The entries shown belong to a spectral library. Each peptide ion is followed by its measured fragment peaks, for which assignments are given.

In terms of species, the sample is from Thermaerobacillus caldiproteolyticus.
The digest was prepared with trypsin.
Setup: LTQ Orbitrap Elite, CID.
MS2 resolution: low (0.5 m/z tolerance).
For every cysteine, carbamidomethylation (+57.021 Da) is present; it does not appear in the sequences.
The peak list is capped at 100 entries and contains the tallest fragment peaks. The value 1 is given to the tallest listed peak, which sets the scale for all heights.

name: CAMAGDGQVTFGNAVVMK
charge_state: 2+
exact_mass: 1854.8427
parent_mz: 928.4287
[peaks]
1) [278.13,0.04] (y2)
2) [362.17,0.04]
3) [363.07,0.19] (b3)
4) [377.20,0.18] (y3)
5) [417.15,0.04]
6) [434.12,0.07] (b4)
7) [456.34,0.04]
8) [476.29,0.06] (y4)
9) [588.22,0.07] (b6-H2O)
10) [590.41,0.04]
11) [606.24,0.13] (b6)
12) [607.21,0.04] (b6 isotope)
13) [615.42,0.07]
14) [661.43,0.08] (y6)
15) [688.34,0.05]
16) [690.67,0.04]
17) [718.43,0.47] (y7)
18) [719.42,0.11] (y7 isotope)
19) [747.46,0.05] (y15 2+)
20) [767.78,0.05]
21) [773.32,0.10] (b8-H2O)
22) [774.24,0.09]
23) [775.27,0.04]
24) [785.20,0.29]
25) [786.16,0.71]
26) [791.36,0.18] (b8)
27) [792.37,0.05] (b8 isotope)
28) [804.17,0.05]
29) [813.31,0.23] (y16 2+)
30) [814.29,0.11]
31) [821.70,0.04]
32) [835.79,0.11]
33) [855.45,0.06]
34) [862.42,0.04] (a9)
35) [865.52,0.37] (y8)
36) [866.53,0.14] (y8 isotope)
37) [872.37,0.17] (b9-H2O)
38) [873.41,0.09]
39) [882.51,0.04]
40) [884.59,0.04]
41) [885.55,0.05]
42) [890.39,0.31] (b9)
43) [891.46,0.11] (b9 isotope)
44) [892.54,0.05]
45) [897.53,0.10]
46) [898.55,0.06]
47) [899.42,0.04]
48) [906.86,0.04]
49) [909.64,0.12]
50) [910.68,0.23]
51) [911.56,0.12]
52) [912.51,0.04]
53) [918.85,0.05]
54) [919.60,0.05] (precursor-H2O 2+)
55) [966.60,1.00] (y9)
56) [967.59,0.39] (y9 isotope)
57) [973.49,0.07] (b10-H2O)
58) [974.46,0.04]
59) [991.44,0.10] (b10)
60) [992.49,0.05] (b10 isotope)
61) [1065.67,0.53] (y10)
62) [1066.66,0.23] (y10 isotope)
63) [1069.61,0.04]
64) [1120.51,0.12] (b11-H2O)
65) [1121.59,0.09] (b11-H2O isotope)
66) [1138.52,0.18] (b11)
67) [1139.43,0.06] (b11 isotope)
68) [1176.90,0.04]
69) [1193.84,0.09] (y11)
70) [1194.74,0.05] (y11 isotope)
71) [1240.62,0.04]
72) [1250.75,0.43] (y12)
73) [1251.78,0.17] (y12 isotope)
74) [1301.73,0.09]
75) [1302.92,0.07]
76) [1309.76,0.06]
77) [1363.64,0.04] (b14-NH3)
78) [1365.80,0.13] (y13)
79) [1366.81,0.07] (y13 isotope)
80) [1380.69,0.04] (b14)
81) [1381.85,0.04] (b14 isotope)
82) [1405.71,0.04] (y14-NH3)
83) [1422.83,0.40] (y14)
84) [1423.84,0.20] (y14 isotope)
85) [1461.77,0.05] (b15-H2O)
86) [1462.70,0.06] (b15-NH3)
87) [1479.79,0.12] (b15)
88) [1480.90,0.09] (b15 isotope)
89) [1493.87,0.21] (y15)
90) [1494.89,0.14] (y15 isotope)
91) [1560.90,0.06] (b16-H2O)
92) [1561.85,0.05]
93) [1569.96,0.04]
94) [1571.01,0.06]
95) [1578.84,0.11] (b16)
96) [1579.83,0.09] (b16 isotope)
97) [1624.84,0.04] (y16)
98) [1625.94,0.04] (y16 isotope)
99) [1709.97,0.06]
100) [1711.13,0.04]
Certainty: 0.99

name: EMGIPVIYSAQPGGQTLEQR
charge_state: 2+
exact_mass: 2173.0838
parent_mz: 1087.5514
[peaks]
1) [385.17,0.02]
2) [447.30,0.02]
3) [473.33,0.02]
4) [603.42,0.03]
5) [609.26,0.03] (b6-H2O)
6) [621.47,0.01]
7) [627.58,0.02]
8) [646.26,0.01]
9) [666.40,0.02]
10) [712.45,0.02]
11) [722.50,0.01]
12) [733.54,0.01]
13) [740.38,0.03] (b7)
14) [759.37,0.09]
15) [760.52,0.02]
16) [765.38,0.02]
17) [790.48,0.01]
18) [798.01,0.01]
19) [805.64,0.03]
20) [806.54,0.02]
21) [831.50,0.02] (y7)
22) [833.37,0.02]
23) [872.66,0.19] (y16 2+)
24) [875.50,0.03] (a8)
25) [877.12,0.05]
26) [878.17,0.01]
27) [881.37,0.03]
28) [883.01,0.02]
29) [885.50,0.02]
30) [888.55,0.02] (y8)
31) [903.56,0.02] (b8)
32) [918.19,0.05]
33) [924.48,0.03]
34) [929.32,0.02]
35) [942.67,0.02]
36) [947.53,0.15]
37) [948.45,0.01]
38) [964.62,0.02]
39) [967.47,0.01]
40) [985.48,0.64] (y9)
41) [986.52,0.12] (y9 isotope)
42) [987.41,0.02]
43) [988.60,0.02]
44) [1015.30,0.03]
45) [1018.53,0.03]
46) [1019.69,0.01]
47) [1025.52,0.02]
48) [1042.60,0.03]
49) [1043.56,0.04] (b10-H2O)
50) [1044.53,0.02] (b10-H2O isotope)
51) [1061.54,0.03] (b10)
52) [1062.66,0.01] (b10 isotope)
53) [1065.70,0.03]
54) [1068.54,0.03]
55) [1069.60,0.06]
56) [1070.62,0.03]
57) [1071.76,0.03]
58) [1076.30,0.01]
59) [1077.64,0.02]
60) [1096.57,0.04] (y10-NH3)
61) [1100.38,0.02]
62) [1109.12,0.06]
63) [1113.64,0.10] (y10)
64) [1114.64,0.03] (y10 isotope)
65) [1152.49,0.22]
66) [1153.44,0.01]
67) [1154.05,0.02]
68) [1155.79,0.02]
69) [1161.70,0.01]
70) [1172.89,0.03]
71) [1184.59,0.05] (y11)
72) [1185.67,0.02] (y11 isotope)
73) [1189.62,0.12] (b11)
74) [1190.61,0.04] (b11 isotope)
75) [1208.04,0.07]
76) [1210.53,0.04]
77) [1216.79,0.08]
78) [1228.52,0.02]
79) [1271.62,0.17] (y12)
80) [1272.85,0.10]
81) [1303.86,0.02]
82) [1306.82,0.08]
83) [1313.05,0.09]
84) [1321.67,1.00]
85) [1322.76,0.03]
86) [1368.06,0.02]
87) [1377.12,0.08]
88) [1385.85,0.08]
89) [1393.69,0.08]
90) [1434.68,0.14] (y13)
91) [1435.78,0.09] (y13 isotope)
92) [1443.24,0.12]
93) [1465.88,0.02]
94) [1492.63,0.02]
95) [1499.83,0.02]
96) [1547.81,0.05] (y14)
97) [1548.98,0.04] (y14 isotope)
98) [1743.97,0.12] (y16)
99) [1744.92,0.06] (y16 isotope)
100) [1753.15,0.03]
Certainty: 0.99

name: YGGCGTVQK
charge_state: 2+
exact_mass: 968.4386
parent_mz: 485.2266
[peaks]
1) [146.93,0.01]
2) [148.09,0.01]
3) [193.08,0.01]
4) [221.13,0.04] (b2)
5) [240.03,0.02]
6) [257.12,0.01]
7) [258.08,0.02] (y2-NH3)
8) [275.08,0.03] (y2)
9) [278.02,0.02] (b3)
10) [295.14,0.02]
11) [339.10,0.02]
12) [347.29,0.02]
13) [357.09,0.02]
14) [369.15,0.01]
15) [374.16,0.02] (y3)
16) [375.15,0.03] (y7 2+)
17) [392.57,0.01]
18) [410.09,0.02] (a4)
19) [411.96,0.01]
20) [420.32,0.05]
21) [438.10,0.03] (b4)
22) [439.09,0.01]
23) [440.14,0.01]
24) [451.12,0.01]
25) [452.04,0.03]
26) [453.36,0.01]
27) [454.44,0.01]
28) [458.21,0.02]
29) [461.65,0.02]
30) [463.02,0.02]
31) [466.15,0.02]
32) [467.36,0.21]
33) [470.50,0.01]
34) [475.12,0.06]
35) [476.07,1.00] (precursor-H2O 2+)
36) [477.48,0.01]
37) [514.37,0.01]
38) [532.27,0.10] (y5)
39) [533.33,0.03] (y5 isotope)
40) [578.17,0.02]
41) [591.12,0.02]
42) [594.28,0.01]
43) [597.27,0.01]
44) [612.26,0.01]
45) [677.28,0.04] (b7-H2O)
46) [678.24,0.02] (b7-H2O isotope)
47) [692.27,0.03] (y6)
48) [693.24,0.03]
49) [695.24,0.02]
50) [711.36,0.02]
51) [712.29,0.01]
52) [737.48,0.01]
53) [749.31,0.15] (y7)
54) [750.34,0.05] (y7 isotope)
55) [751.36,0.03]
56) [752.45,0.01]
57) [788.23,0.01]
58) [800.49,0.01]
59) [804.42,0.01]
60) [805.36,0.03] (b8-H2O)
61) [806.36,0.14] (y8)
62) [807.37,0.06] (y8 isotope)
63) [818.48,0.01]
64) [822.42,0.02]
65) [823.39,0.04] (b8)
66) [824.37,0.03]
67) [840.42,0.03]
68) [841.30,0.01]
69) [928.62,0.02]
70) [929.67,0.01]
71) [946.55,0.01]
Certainty: 0.99

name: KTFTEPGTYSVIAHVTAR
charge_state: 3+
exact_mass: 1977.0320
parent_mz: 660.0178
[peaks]
1) [208.96,0.06]
2) [245.19,0.07]
3) [326.31,0.05]
4) [327.60,0.08]
5) [332.21,0.05]
6) [333.23,0.07]
7) [334.17,0.08]
8) [347.19,0.11] (y3)
9) [384.21,0.06]
10) [415.27,0.06]
11) [431.53,0.06]
12) [443.43,0.08]
13) [446.26,0.19] (y4)
14) [447.26,0.13]
15) [456.72,0.05]
16) [469.38,0.05]
17) [478.17,0.07]
18) [479.27,0.06]
19) [485.30,0.08]
20) [489.26,0.27]
21) [490.45,0.05]
22) [496.42,0.07]
23) [497.27,0.06]
24) [512.34,0.05]
25) [513.33,0.09] (b9 2+)
26) [514.34,0.07]
27) [526.34,0.05]
28) [527.47,0.06]
29) [529.49,0.06]
30) [530.35,0.10]
31) [539.14,0.10]
32) [544.38,0.07]
33) [545.46,0.05]
34) [546.35,0.09]
35) [548.04,0.12]
36) [559.09,0.15] (y10 2+)
37) [571.34,0.05]
38) [583.43,0.48] (y5)
39) [584.41,0.19] (y5 isotope)
40) [586.67,0.06]
41) [588.45,0.05]
42) [589.34,0.10] (b5-H2O)
43) [590.52,0.09]
44) [595.51,0.09]
45) [597.28,0.10] (b11-H2O 2+)
46) [598.13,0.05]
47) [599.22,0.07]
48) [601.56,0.05]
49) [606.26,0.06]
50) [607.26,0.22] (b5)
51) [608.49,0.07]
52) [609.69,0.05]
53) [610.69,0.06]
54) [615.51,0.06]
55) [616.37,0.15]
56) [617.44,0.06]
57) [625.45,0.05]
58) [628.22,0.06]
59) [631.32,0.06]
60) [632.38,0.13]
61) [633.31,0.07]
62) [637.46,0.14]
63) [638.15,0.05]
64) [638.82,0.07]
65) [641.41,0.26]
66) [642.38,0.45]
67) [643.39,0.14]
68) [645.45,0.05]
69) [648.76,0.12]
70) [650.00,0.13]
71) [650.90,0.50]
72) [654.40,0.22] (y6)
73) [677.58,0.05]
74) [678.46,0.07]
75) [686.71,1.00] (y13 2+)
76) [742.31,0.08]
77) [751.33,0.07]
78) [767.46,0.39] (y7)
79) [768.57,0.15] (y7 isotope)
80) [801.43,0.12] (y15 2+)
81) [817.22,0.09]
82) [841.59,0.05]
83) [845.62,0.06]
84) [862.55,0.09] (b8)
85) [866.38,0.09]
86) [867.60,0.06]
87) [875.35,0.48] (y16 2+)
88) [903.45,0.04]
89) [916.72,0.17] (y17-H2O 2+)
90) [925.98,0.80]
91) [953.78,0.07]
92) [1058.59,0.05]
93) [1094.63,0.04]
94) [1108.60,0.05]
95) [1109.66,0.12]
96) [1112.54,0.06] (b10)
97) [1171.71,0.07]
98) [1180.80,0.05]
99) [1211.68,0.07] (b11)
100) [1212.82,0.07] (b11 isotope)
Certainty: 0.99